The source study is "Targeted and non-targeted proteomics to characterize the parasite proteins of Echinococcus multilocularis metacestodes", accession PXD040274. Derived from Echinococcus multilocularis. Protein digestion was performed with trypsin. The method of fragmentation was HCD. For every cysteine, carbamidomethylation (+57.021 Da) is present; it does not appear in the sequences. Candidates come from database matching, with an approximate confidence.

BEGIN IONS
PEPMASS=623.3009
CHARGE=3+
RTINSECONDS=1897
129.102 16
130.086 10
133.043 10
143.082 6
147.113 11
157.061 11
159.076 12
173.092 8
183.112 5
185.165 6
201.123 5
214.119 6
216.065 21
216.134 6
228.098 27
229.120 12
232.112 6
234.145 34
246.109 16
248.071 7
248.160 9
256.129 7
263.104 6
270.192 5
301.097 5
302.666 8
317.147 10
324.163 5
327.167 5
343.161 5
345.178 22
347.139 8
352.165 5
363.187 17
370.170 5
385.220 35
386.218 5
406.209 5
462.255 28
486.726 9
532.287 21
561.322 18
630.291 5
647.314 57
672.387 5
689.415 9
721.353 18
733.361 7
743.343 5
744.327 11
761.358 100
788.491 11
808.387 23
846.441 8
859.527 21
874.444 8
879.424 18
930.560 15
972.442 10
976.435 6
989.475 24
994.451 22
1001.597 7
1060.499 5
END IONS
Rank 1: RIDFDNLDASCVVESK - near certain
Chemical formula: C78H126N22O29S
Calculated mass: 1866.8782 Da
Precursor error: +1.4 ppm
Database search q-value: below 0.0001
Source protein: Expressed conserved protein (EmuJ_000170100, A0A087VZT3)
Position in protein: 35-50
Peak assignments:
129.102,y1-H2O
130.086,y1-NH3
133.043,imm(C(cam))
147.113,y1
159.076,AS internal
173.092,y3-H2O^2
201.123,ID-CO internal
216.134,y2-H2O
229.120,ID internal
234.145,y2
248.071,SC internal
263.104,DF internal
270.192,b2
324.163,b5^2
343.161,DNL internal
345.178,y3-H2O
347.139,SCV internal
363.187,y3
385.220,b3
462.255,y4
486.726,b8-NH3^2
532.287,b4
561.322,y5
630.291,b5-NH3
647.314,b5
721.353,y6
733.361,a6
743.343,b6-H2O
744.327,b6-NH3
761.358,b6
808.387,y7
874.444,b7
879.424,y8
972.442,b8-NH3
976.435,y9-H2O
989.475,b8
994.451,y9
1060.499,b9